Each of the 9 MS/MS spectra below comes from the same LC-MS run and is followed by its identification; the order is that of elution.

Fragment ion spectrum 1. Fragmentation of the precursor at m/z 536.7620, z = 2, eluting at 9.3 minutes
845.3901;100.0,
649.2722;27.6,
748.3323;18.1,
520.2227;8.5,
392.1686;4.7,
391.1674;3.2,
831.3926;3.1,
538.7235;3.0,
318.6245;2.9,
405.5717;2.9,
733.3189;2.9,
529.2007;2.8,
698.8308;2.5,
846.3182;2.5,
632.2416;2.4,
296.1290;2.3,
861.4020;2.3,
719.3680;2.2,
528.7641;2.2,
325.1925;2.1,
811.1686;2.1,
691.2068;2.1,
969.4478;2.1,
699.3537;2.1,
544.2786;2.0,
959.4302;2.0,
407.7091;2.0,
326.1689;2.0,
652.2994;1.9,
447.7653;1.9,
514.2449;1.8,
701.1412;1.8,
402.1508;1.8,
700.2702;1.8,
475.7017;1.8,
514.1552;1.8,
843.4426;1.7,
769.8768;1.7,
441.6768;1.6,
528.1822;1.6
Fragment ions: 325.1925 b3; 326.1689 int PVE; 392.1686 y3; 520.2227 y4; 632.2416 y5-NH3; 649.2722 y5; 748.3323 y6; 845.3901 y7
Proposed peptides:
1. NIPVEQGC[+57.0215]R (confidence 99%)
Formula: C43H73N15O15S
Calculated monoisotopic mass: 1071.5131 Da
Error: -3.4 ppm
Intensity explained: 70%
From protein: PDZ domain-containing protein (Amuc_2107, B2UPN8)
Order taken from the database: N1-I2, G7-R9

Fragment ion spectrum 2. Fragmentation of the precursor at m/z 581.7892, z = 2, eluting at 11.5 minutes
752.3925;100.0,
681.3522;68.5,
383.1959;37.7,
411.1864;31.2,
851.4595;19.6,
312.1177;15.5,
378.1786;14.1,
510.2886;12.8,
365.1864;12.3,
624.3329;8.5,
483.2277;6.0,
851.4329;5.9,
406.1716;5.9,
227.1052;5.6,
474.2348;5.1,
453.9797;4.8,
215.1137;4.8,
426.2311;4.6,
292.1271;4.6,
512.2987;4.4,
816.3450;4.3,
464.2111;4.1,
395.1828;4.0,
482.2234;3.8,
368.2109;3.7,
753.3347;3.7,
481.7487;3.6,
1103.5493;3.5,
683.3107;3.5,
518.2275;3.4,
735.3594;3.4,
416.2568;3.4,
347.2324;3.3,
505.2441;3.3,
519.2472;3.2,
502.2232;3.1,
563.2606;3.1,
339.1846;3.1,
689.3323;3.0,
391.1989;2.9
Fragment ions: 312.1177 b3; 347.2324 y3; 391.1989 int NYL; 406.1716 int AGNY; 411.1864 b4; 426.2311 y8++; 464.2111 b5-H2O; 481.7487 y9-H2O++; 482.2234 b5; 510.2886 y4; 624.3329 y5; 681.3522 y6; 735.3594 y7-NH3; 752.3925 y7; 816.3450 b8; 851.4595 y8
Proposed peptides:
1. [-17.0265]-QAEVAGNYLSK (confidence 99%)
Formula: C51H79N13O18
Calculated monoisotopic mass: 1161.5666 Da
Error: -2.4 ppm
Intensity explained: 66%
From protein: Single-stranded DNA-binding protein (Amuc_1863, B2UN66)
Order taken from the database: Q1-E3, L9-K11

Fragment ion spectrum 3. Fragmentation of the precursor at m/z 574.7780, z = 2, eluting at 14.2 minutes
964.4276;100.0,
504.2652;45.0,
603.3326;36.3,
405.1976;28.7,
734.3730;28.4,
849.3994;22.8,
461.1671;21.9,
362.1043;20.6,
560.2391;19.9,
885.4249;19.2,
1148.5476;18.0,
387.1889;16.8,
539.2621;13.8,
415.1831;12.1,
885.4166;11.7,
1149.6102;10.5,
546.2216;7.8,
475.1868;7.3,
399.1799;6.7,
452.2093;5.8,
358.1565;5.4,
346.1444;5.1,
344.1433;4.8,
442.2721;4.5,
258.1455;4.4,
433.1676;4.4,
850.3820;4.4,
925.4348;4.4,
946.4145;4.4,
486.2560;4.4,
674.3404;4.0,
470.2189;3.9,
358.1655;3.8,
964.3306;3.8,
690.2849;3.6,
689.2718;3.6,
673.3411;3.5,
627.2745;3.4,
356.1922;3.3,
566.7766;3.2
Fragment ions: 258.1455 y2-H2O; 344.1433 int LDD; 346.1444 int DMV; 387.1889 y3-H2O; 405.1976 y3; 415.1831 b4; 461.1671 int DDMV; 475.1868 int LDDM; 486.2560 y4-H2O; 504.2652 y4; 539.2621 y9++; 546.2216 b5; 603.3326 y5; 627.2745 b6-H2O; 734.3730 y6; 849.3994 y7; 946.4145 y8-H2O; 964.4276 y8; 1148.5476 p
Proposed peptides:
1. ALDDMVVEEK (confidence 99%)
Formula: C48H81N11O19S
Calculated monoisotopic mass: 1147.5431 Da
Error: -1.4 ppm
Intensity explained: 72%
From protein: Type III restriction protein res subunit (Amuc_1522, B2ULF6)
Order taken from the database: E8-K10

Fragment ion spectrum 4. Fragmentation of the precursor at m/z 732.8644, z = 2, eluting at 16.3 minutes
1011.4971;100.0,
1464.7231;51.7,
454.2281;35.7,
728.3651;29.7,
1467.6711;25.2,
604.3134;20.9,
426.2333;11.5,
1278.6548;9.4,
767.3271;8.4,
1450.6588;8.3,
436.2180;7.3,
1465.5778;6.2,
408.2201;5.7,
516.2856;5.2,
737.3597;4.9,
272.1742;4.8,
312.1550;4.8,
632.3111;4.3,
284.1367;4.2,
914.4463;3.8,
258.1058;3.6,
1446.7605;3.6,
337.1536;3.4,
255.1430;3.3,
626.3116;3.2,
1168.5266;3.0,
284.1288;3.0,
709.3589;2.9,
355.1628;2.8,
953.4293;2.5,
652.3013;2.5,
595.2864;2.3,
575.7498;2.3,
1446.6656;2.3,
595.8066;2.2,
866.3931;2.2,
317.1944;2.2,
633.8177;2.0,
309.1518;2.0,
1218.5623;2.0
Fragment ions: 258.1058 b3; 284.1367 int PW; 317.1944 y3; 337.1536 b4-H2O; 355.1628 b4; 426.2333 a5; 436.2180 b5-H2O; 454.2281 b5; 516.2856 y5; 604.3134 y11++; 728.3651 y7; 737.3597 b7; 914.4463 y8; 1011.4971 y9; 1278.6548 y12; 1464.7231 p
Proposed peptides:
1. EGAPVPWPDQAAAR (confidence 99%)
Formula: C65H97N19O20
Calculated monoisotopic mass: 1463.7157 Da
Error: -1.0 ppm
Intensity explained: 73%
From protein: Sulfatase (Amuc_1755, B2UML7)
Order taken from the database: E1-G2, P8-D9, Q10-A11, A12-R14

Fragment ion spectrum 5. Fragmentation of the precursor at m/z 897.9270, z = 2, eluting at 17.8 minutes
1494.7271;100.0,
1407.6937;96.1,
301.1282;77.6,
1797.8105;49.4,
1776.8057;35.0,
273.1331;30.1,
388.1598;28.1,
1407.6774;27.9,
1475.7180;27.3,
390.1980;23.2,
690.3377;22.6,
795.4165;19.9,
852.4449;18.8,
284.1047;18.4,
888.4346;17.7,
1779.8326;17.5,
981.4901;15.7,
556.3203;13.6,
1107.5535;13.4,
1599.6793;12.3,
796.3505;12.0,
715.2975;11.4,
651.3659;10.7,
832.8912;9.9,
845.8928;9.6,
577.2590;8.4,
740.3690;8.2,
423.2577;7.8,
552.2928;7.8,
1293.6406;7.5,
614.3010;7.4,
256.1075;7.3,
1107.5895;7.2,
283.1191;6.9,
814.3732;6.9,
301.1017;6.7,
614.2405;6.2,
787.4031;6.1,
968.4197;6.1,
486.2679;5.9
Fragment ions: 273.1331 a2; 283.1191 b2-H2O; 284.1047 b2-NH3; 301.1282 b2; 388.1598 b3; 423.2577 y3; 552.2928 y4; 651.3659 y5; 715.2975 b6; 795.4165 y7; 796.3505 b7-H2O; 814.3732 b7; 852.4449 y8; 981.4901 y9; 1293.6406 y12-NH3; 1407.6937 y13; 1494.7271 y14
Proposed peptides:
1. NWSPETVEGGSVEYLK (confidence 99%)
Formula: C80H119N19O28
Calculated monoisotopic mass: 1793.8472 Da
Error: -4.3 ppm
Intensity explained: 58%
From protein: FtsX-like permease family protein (Amuc_0104, B2ULQ5)
Order taken from the database: N1-W2, P4-T6, G10-S11, Y14-K16

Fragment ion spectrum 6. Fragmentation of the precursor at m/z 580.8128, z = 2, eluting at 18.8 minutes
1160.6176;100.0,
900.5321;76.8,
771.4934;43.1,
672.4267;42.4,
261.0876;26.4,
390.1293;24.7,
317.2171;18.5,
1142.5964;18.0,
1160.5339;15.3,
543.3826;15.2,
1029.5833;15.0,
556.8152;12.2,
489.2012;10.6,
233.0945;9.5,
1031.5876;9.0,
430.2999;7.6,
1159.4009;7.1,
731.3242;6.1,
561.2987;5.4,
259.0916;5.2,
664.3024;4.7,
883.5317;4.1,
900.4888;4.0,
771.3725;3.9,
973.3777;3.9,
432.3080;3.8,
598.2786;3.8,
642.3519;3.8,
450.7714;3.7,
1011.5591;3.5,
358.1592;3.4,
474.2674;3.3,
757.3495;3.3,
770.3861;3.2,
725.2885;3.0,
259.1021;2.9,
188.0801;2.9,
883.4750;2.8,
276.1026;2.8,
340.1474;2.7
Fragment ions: 233.0945 a2; 259.0916 int EE; 261.0876 b2; 317.2171 y3; 340.1474 int EEV-H2O; 358.1592 int EEV; 390.1293 b3; 430.2999 y4; 450.7714 y8++; 489.2012 b4; 543.3826 y5; 672.4267 y6; 731.3242 b6; 771.4934 y7; 900.5321 y8; 1011.5591 y9-H2O; 1029.5833 y9; 1160.6176 p
Proposed peptides:
1. MEEVEIIGIK (confidence 99%)
Formula: C51H89N11O17S
Calculated monoisotopic mass: 1159.6159 Da
Error: -4.1 ppm
Intensity explained: 77%
From protein: Elongation factor Tu (tuf, B2UQY9)
Order taken from the database: G8-K10

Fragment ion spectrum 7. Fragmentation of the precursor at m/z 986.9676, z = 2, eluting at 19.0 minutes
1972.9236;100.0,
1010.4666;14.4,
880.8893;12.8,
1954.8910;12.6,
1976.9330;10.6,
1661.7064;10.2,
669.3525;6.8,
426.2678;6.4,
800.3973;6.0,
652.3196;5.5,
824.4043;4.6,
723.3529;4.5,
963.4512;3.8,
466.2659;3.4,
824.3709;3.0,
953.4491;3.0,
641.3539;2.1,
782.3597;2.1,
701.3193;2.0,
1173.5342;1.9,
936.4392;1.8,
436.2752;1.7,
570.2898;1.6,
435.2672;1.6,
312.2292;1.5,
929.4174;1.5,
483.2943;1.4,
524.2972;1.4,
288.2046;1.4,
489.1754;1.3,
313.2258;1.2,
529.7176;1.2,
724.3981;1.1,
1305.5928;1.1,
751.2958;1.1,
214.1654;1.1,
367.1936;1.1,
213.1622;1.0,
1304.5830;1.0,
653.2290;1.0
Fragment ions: 213.1622 b2; 288.2046 y2; 312.2292 b3; 426.2678 b4; 435.2672 y3; 466.2659 b5-NH3; 483.2943 b5; 652.3196 y5; 669.3525 b7; 723.3529 y6; 800.3973 b8; 824.4043 y7; 880.8893 y16++; 936.4392 y8-NH3; 953.4491 y8; 963.4512 b9; 1010.4666 y9; 1173.5342 y10; 1304.5830 y11; 1305.5928 y11 13C; 1661.7064 y15; 1972.9236 p
Proposed peptides:
1. VLVNGGEMYGETAGC[+57.0215]FIR (confidence 99%)
Formula: C85H133N23O27S2
Calculated monoisotopic mass: 1971.9183 Da
Error: +1.2 ppm
Intensity explained: 80%
From protein: cysteine-S-conjugate beta-lyase (Amuc_1798, B2UN05)
Order taken from the database: V1-L2, G6-E7, G14-C15, I17-R18

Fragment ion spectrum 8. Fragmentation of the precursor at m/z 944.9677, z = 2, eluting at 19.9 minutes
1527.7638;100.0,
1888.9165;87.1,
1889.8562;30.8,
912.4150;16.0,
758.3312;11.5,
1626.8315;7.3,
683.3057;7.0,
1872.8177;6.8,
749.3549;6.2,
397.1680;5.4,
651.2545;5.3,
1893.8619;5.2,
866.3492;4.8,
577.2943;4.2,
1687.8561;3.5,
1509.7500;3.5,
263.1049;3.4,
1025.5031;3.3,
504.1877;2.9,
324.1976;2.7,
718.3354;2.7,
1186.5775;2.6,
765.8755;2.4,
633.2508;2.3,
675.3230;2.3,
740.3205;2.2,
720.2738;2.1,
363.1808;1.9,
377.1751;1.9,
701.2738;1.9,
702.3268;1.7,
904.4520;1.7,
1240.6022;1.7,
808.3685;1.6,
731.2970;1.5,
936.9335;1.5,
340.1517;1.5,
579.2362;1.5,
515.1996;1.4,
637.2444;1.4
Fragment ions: 263.1049 b2; 377.1751 y3; 577.2943 y5; 740.3205 b7-H2O; 758.3312 b7; 912.4150 b9; 1509.7500 y15-H2O; 1527.7638 y15; 1626.8315 y16; 1888.9165 p
Proposed peptides:
1. FDVPPSDPGTSLVSLSDR (confidence 90%)
Formula: C82H129N21O30
Calculated monoisotopic mass: 1887.9214 Da
Error: -0.3 ppm
Intensity explained: 67%
From protein: Hyalurononglucosaminidase (Amuc_0052, B2ULA9)
Order taken from the database: F1-D2, P4-D7, P8-G9, T10-V13, S14-L15, S16-R18
Probable co-eluting peptide: ADTDTFSGALYGTWTER, 2+, precursor 945.93. Ions: 749.3549 y6; 866.3492 b9; 1025.5031 y8; 1240.6022 y11

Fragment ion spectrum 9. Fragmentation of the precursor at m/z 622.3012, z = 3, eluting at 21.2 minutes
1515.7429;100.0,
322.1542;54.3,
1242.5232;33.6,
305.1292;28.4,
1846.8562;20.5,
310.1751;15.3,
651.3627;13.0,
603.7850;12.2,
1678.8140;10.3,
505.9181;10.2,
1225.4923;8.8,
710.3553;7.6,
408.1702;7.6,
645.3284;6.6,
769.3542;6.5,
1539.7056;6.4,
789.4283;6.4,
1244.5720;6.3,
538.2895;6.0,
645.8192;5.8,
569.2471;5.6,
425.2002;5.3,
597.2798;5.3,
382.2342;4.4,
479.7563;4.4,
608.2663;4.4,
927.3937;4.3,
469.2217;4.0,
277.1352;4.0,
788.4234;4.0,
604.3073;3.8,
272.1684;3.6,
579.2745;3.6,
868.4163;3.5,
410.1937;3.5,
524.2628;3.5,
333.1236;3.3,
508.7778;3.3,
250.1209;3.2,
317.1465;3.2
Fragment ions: 310.1751 y2; 322.1542 a2; 408.1702 y3-NH3; 425.2002 y3; 505.9181 y12+++; 524.2628 y8++; 538.2895 y4; 645.3284 y10++; 651.3627 y5; 769.3542 b12-H2O++; 788.4234 y6; 1515.7429 y12; 1678.8140 y13
Proposed peptides:
1. WYPELEQMHLIDYK (confidence 99%)
Formula: C88H125N19O24S
Calculated monoisotopic mass: 1863.8866 Da
Error: -2.6 ppm
Intensity explained: 54%
From protein: Citramalate synthase (Amuc_2039, B2UP78)
Order taken from the database: P3-E4, L5-E6, Q7-M8, Y13-K14

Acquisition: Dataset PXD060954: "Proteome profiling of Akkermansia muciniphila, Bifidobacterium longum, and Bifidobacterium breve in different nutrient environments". Taxonomy: Akkermansia muciniphila ATCC BAA-835. Experimental condition: strain: ATCC BAA-835; treatment: monoculture; medium: BHI base medium; material: cell pellet; time: 24 h. Cleavage enzyme: trypsin. Spectra were acquired on timsTOF Pro.